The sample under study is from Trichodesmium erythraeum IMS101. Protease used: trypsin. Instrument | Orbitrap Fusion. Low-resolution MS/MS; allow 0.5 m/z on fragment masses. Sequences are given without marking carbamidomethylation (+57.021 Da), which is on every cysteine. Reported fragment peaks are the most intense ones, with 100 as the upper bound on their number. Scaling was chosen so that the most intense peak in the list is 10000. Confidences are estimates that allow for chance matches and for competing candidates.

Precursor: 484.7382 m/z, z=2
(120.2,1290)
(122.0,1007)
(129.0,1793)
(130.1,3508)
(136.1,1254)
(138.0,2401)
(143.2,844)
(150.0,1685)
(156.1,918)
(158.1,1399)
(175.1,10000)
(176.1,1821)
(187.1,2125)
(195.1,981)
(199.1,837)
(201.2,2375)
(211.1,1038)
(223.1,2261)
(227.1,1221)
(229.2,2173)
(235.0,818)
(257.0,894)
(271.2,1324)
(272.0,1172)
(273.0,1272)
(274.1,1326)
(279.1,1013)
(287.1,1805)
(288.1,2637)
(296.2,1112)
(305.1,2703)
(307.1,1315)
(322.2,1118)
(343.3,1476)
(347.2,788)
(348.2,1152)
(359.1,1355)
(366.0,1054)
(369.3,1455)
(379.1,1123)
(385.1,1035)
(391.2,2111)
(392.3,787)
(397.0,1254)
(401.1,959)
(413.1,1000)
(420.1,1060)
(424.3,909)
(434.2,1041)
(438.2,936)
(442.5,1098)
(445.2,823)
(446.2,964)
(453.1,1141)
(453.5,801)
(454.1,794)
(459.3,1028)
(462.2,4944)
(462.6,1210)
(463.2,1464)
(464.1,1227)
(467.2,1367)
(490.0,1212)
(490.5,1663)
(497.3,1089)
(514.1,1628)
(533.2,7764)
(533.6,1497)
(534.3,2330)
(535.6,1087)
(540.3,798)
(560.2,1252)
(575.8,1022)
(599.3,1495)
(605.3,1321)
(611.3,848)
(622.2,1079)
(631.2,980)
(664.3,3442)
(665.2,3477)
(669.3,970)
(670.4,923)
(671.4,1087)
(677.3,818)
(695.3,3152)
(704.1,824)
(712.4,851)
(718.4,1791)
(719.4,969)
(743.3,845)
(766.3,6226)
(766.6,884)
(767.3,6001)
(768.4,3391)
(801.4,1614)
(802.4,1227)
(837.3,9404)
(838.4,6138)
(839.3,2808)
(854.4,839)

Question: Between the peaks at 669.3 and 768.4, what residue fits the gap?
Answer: Difference 99.1, in line with valine (V) (residue mass 99.1).

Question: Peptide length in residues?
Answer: It contains 8 residues.

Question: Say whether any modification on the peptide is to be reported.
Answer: Negative.

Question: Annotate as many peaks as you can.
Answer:
175.1 y1 +R
467.2 y3 +YE
669.3 y5 +SD
768.4 y6 +V
201.2 b2 +IS
665.2 b6
136.1 immonium Y

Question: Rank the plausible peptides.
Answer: ISVSDYER (confidence 90%)

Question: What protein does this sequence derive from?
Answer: Protein splicing site (Tery_0425, Q119D9), residues 1145 to 1152.

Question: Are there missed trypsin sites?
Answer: Zero missed sites.

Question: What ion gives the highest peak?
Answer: That's y1 at m/z 175.1, in other words the last residue (R), charge 1+.

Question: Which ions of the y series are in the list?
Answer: y1, y3, y5 and y6.